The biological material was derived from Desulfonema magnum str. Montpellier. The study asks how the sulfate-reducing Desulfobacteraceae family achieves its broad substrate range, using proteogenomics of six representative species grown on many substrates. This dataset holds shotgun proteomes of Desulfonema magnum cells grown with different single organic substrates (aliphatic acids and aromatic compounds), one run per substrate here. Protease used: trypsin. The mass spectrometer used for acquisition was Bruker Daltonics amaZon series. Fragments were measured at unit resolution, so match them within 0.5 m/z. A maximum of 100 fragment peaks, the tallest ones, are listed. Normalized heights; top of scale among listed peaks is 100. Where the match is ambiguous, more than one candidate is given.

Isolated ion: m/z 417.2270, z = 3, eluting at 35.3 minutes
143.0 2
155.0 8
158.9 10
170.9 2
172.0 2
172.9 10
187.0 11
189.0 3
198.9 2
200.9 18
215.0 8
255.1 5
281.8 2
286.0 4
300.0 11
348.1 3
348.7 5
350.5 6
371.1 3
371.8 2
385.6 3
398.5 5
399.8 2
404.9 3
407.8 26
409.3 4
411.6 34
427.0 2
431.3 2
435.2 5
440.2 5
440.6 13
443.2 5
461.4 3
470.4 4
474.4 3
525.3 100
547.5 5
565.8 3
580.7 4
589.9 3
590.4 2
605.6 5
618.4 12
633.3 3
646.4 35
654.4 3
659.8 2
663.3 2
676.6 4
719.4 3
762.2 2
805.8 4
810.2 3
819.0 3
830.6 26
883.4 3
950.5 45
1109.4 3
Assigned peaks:
- 525.3: y11(2+)
- 950.5: y10
- 411.6: precursor-H2O(3+)
- 200.9: b2
- 440.6: y9(2+)
- 300.0: b3
- 172.9: a2
- 371.1: b4
- 589.9: y12(2+)
- 348.1: y7(2+)
Proposed peptide: AEVAAIGPAGEHK
Match confidence: 99%
Other contenders: none in contention
Chemical formula: C54H88N16O18
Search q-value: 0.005
From protein: Tungsten-containing aldehyde:ferredoxin oxidoreductase (bamB, A0A975BT57)
Residues: 159-171
Species: Desulfonema magnum